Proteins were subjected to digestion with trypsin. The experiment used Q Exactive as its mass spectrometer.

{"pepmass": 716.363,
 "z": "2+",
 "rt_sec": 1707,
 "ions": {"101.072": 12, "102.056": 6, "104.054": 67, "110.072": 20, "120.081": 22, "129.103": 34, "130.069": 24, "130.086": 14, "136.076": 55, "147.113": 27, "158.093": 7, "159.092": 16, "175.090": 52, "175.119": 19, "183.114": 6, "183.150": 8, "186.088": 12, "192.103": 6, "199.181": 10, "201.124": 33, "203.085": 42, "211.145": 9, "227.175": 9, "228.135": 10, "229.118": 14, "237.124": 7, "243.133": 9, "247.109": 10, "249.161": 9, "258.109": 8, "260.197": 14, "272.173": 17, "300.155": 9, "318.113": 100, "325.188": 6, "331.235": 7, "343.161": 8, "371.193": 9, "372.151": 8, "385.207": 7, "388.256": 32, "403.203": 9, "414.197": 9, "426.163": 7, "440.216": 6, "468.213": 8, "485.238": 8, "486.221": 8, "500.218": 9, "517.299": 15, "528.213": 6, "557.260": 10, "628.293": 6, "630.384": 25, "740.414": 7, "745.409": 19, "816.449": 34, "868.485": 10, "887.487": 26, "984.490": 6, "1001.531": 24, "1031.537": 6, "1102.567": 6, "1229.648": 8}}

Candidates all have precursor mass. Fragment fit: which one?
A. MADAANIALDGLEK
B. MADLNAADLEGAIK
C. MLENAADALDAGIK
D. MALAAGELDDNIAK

The peptide is MADLNAADLEGAIK (B). Match counts for b and y ions: 5 for A, 13 for B, 3 for C and 4 for D.

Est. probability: 99%
Fragment assignments:
| m/z | ion |
|---|---|
| 318.113 | b3 |
| 104.054 | imm(M) |
| 175.090 | a2 |
| 203.085 | b2 |
| 816.449 | y8 |
| 129.103 | y1-H2O |
| 201.124 | int(DL-CO) |
| 388.256 | y4 |
| 147.113 | y1 |
| 887.487 | y9 |
| 630.384 | y6 |
| 1001.531 | y10 |
| 745.409 | y7 |
| 517.299 | y5 |
| 260.197 | y2 |
| 229.118 | int(DL) |
| 130.086 | y1-NH3 |
| 186.088 | int(NA) |
| 228.135 | int(LN) |
| 243.133 | int(LE) |
| 414.197 | int(ADLN) |
| 371.193 | int(AADL) |
| 300.155 | int(ADL) |
| 372.151 | int(NAAD) |
| 258.109 | int(AAD) |
| 1229.648 | y12 |
| 343.161 | int(DLN) |
| 158.093 | int(NA-CO) |
| 331.235 | y3 |
| 102.056 | imm(E) |
| 528.213 | b5-NH3 |